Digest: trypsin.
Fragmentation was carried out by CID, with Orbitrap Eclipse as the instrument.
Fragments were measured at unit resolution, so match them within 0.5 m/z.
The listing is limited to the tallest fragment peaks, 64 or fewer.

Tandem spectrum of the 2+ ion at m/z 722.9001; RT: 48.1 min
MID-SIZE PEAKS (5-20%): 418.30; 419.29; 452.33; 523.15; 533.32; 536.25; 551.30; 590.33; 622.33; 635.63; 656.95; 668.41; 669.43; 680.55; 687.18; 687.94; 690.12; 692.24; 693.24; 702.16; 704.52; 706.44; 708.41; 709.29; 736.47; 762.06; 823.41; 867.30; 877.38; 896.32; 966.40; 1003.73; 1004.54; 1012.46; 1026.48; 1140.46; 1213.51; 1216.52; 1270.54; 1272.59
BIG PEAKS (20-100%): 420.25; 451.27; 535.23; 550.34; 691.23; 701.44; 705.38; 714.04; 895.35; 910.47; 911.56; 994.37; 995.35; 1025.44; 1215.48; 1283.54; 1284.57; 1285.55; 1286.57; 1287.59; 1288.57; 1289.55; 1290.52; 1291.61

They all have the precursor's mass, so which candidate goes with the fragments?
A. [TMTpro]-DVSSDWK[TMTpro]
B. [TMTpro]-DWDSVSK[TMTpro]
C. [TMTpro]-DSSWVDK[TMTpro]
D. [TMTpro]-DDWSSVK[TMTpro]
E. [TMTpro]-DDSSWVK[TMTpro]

E. Tally of matched b and y ions: 5 for A, 4 for B, 4 for C, 8 for D and 12 for E.

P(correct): 99%
Matched peaks:
910.47 → y5
451.27 → y1
535.23 → b2
994.37 → b6
691.23 → b4-H2O
550.34 → y2
1025.44 → y6
420.25 → b1
714.04 → precursor-H2O^2
895.35 → b5
911.56 → y5 isotope
995.35 → b6 isotope
622.33 → b3
1026.48 → y6 isotope
823.41 → y4
896.32 → b5 isotope
736.47 → y3
877.38 → b5-H2O
536.25 → b2 isotope
452.33 → y1 isotope
709.29 → b4
533.32 → y2-NH3
692.24 → b4-H2O isotope
551.30 → y2 isotope
966.40 → a6